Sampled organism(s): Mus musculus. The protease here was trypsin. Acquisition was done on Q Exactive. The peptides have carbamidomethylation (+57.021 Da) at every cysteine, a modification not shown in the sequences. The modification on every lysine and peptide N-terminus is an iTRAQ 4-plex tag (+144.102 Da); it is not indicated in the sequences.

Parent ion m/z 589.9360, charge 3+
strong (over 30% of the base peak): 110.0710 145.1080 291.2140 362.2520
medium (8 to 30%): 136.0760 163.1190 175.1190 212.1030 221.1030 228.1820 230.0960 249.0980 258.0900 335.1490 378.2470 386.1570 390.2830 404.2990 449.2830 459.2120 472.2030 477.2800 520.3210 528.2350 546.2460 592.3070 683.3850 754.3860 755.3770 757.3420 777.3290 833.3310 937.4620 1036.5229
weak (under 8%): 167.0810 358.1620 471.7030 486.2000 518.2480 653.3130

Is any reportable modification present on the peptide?
No modification to report.

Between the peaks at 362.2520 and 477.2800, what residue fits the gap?
Taking the difference yields 115.0280, in agreement with aspartate (D), residue mass 115.0269.

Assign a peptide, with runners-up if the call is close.
GPCSPNPCYNDAK, 99%

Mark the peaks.
291.2140 = y1, 362.2520 = y2, 477.2800 = y3, 754.3860 = y5, 459.2120 = b3, 546.2460 = b4, 757.3420 = b6, 528.2350 = b4-H2O, 518.2480 = a4, 136.0760 = immonium Y, 145.1080 = intact tag

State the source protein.
Lactadherin (Mfge8, P21956), residues 66 to 78.